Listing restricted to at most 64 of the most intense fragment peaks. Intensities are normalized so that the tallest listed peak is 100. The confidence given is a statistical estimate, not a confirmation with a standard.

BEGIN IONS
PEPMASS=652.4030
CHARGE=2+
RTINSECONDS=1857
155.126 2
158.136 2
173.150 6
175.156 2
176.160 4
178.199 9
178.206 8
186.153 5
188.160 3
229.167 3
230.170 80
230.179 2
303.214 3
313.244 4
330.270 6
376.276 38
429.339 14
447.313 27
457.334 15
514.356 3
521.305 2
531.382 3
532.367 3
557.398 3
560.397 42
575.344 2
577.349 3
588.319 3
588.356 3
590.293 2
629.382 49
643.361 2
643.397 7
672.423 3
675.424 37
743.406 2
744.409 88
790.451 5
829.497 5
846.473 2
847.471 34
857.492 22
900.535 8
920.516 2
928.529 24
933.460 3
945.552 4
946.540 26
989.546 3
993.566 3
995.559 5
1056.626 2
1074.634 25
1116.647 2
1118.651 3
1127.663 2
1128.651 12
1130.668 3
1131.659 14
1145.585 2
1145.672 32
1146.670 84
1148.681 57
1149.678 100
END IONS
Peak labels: 376.276 (y1 +K(tmt)) | 447.313 (y2 +A) | 560.397 (y3 +I) | 675.424 (y4 +D) | 790.451 (y5 +D) | 847.471 (y6 +G) | 946.540 (y7 +V) | 457.334 (b2 +K(tmt)V) | 514.356 (b3 +G) | 629.382 (b4 +D) | 744.409 (b5 +D) | 857.492 (b6 +I) | 928.529 (b7 +A) | 330.270 (a1) | 429.339 (a2) | 829.497 (a6) | 900.535 (a7) | 643.397 (precursor-18^2) | 230.170 (whole tag)
First choice: K(tmt)VGDDIAK(tmt)
Confidence: 0.85
Competing matches: (tmt)-KVGDDIAK(tmt), 0.10
The site of the modification is ambiguous.
Modified residues: a TMT 6/10/11-plex tag on K1 and a TMT 6/10/11-plex tag on K8; Elemental formula: C52[13C]8H104N12[15N]2O17; Precursor error: +0.1 ppm; Intensity explained: 54%; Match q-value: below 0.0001; Protein match: Large ribosomal subunit protein uL11 (Rpl12, P35979); Taxon: Mus musculus; Precursor neutral mass: 1302.791 Da

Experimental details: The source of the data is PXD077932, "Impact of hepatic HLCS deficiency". The sample material stems from Mus musculus. Proteolysis was carried out with trypsin. MS2 spectra: HCD, acquired on Orbitrap Fusion Lumos.